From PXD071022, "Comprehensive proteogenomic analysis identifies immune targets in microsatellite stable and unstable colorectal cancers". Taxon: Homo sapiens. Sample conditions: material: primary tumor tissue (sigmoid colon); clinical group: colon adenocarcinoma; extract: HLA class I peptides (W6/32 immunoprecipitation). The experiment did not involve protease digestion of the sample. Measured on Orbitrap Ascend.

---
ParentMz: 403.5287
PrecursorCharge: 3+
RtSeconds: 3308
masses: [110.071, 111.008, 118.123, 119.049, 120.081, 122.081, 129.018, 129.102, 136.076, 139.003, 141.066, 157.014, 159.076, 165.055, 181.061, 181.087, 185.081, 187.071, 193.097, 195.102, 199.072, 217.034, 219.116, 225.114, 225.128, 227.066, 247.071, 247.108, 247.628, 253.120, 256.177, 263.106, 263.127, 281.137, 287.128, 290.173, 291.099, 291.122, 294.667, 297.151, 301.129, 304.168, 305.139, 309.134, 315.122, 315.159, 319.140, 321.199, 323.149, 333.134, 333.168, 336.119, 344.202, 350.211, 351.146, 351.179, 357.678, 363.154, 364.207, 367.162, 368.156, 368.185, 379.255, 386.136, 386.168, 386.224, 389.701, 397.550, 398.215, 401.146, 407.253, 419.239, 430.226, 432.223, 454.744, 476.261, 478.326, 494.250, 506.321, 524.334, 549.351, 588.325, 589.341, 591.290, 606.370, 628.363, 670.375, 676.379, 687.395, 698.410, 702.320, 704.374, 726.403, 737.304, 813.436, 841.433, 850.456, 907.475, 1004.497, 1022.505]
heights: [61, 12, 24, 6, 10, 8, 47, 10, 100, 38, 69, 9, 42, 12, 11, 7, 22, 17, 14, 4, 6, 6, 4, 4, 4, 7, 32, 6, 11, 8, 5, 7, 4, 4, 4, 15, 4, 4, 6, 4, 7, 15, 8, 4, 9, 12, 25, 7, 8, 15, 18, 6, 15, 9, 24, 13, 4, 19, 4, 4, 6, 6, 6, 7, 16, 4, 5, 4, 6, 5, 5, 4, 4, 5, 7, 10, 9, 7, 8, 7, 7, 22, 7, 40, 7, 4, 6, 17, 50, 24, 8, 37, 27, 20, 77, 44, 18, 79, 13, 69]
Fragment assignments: 110.071 [H immonium], 136.076 [Y immonium], 159.076 [a2], 187.071 [b2], 294.667 [y4++], 301.129 [y2-H2O], 319.140 [y2], 336.119 [int(DGY)], 344.202 [y5++], 407.253 [int(RIH)], 419.239 [int(YVR)], 432.223 [y3], 476.261 [int(GYVR)], 506.321 [int(VRIH)], 588.325 [y4], 687.395 [y5], 850.456 [y6], 907.475 [y7], 1004.497 [y8-H2O], 1022.505 [y8]
Leading candidate: GEDGYVRIHY
Certainty: firm
Theoretical neutral mass: 1207.5622 Da
Mass error: +1.7 ppm
Matched intensity: 35%
Bond coverage: 7 of 9
Organism: Homo sapiens
Stretches of unproven order: G1-E2, H9-Y10